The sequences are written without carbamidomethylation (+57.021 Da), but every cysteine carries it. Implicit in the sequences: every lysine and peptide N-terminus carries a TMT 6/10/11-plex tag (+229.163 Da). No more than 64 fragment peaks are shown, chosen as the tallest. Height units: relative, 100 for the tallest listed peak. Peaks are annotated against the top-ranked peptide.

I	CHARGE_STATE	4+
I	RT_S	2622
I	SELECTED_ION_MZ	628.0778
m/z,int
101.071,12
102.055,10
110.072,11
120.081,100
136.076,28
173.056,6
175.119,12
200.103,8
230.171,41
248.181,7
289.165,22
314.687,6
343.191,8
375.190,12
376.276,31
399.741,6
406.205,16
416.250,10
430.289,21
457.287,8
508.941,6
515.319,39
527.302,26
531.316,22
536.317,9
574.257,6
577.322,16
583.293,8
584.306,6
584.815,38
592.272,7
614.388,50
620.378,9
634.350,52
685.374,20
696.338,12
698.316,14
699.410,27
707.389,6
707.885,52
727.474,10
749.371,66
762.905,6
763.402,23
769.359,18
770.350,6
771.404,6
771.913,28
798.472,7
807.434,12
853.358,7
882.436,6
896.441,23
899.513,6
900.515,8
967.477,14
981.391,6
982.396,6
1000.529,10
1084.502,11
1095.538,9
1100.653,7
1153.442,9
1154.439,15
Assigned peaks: 120.081 [F immonium] | 749.371 [b5] | 707.885 [y7^2] | 634.350 [b4] | 230.171 [whole tag] | 584.815 [y5^2] | 376.276 [y1] | 771.913 [y8^2] | 527.302 [y4^2] | 896.441 [b6] | 763.402 [y8-NH3^2] | 430.289 [b2] | 685.374 [b5-CH4SO] | 577.322 [b3] | 967.477 [b7] | 101.071 [Q immonium] | 807.434 [y9^2] | 696.338 [y3] | 1095.538 [b8] | 200.103 [int(AQ)] | 762.905 [y8-H2O^2] | 173.056 [int(GD)]
Putative IDs:
1. TVM[Oxidation]GDFAQFVDKCCK: 0.99
Mass error: +1.5 ppm
Matched intensity: 55%
Bond coverage: 11 of 14
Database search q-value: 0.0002
Protein: Albumin (Alb, P02770)
Residues: 570-584
Species: Rattus norvegicus

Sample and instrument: Sample source (organism): Rattus norvegicus. Sample conditions: material: adenohypophysis; multiplexed conditions: negative control and GnRH (gonadorelin) treated. The peptides result from digestion with trypsin. The instrument in this experiment was Q Exactive HF; ions were fragmented by HCD.